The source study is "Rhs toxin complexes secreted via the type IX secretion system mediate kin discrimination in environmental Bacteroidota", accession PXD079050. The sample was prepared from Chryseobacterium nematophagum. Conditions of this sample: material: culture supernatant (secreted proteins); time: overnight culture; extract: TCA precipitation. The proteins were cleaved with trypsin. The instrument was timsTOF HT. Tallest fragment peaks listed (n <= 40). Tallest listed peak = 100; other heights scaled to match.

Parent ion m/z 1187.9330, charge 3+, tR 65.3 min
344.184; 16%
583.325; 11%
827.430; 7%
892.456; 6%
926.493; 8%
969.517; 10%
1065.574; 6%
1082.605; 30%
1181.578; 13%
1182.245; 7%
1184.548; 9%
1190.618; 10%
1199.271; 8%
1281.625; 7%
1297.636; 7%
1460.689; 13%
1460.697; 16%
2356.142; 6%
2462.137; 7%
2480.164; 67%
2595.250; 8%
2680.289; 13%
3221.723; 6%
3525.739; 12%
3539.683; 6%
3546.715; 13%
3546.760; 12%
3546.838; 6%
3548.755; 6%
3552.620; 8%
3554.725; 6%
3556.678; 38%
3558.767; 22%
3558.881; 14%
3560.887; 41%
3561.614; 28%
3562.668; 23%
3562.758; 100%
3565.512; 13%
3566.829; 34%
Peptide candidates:
  LVANGWNTLLPINQYTESSPDNSSWEGLLGSAK, 0.60
Ion assignments:
969.52 b9
1065.57 b10-NH3
1082.61 b10
1182.25 prec-NH3^3+
1460.70 y14
2462.14 y23-H2O
2480.16 y23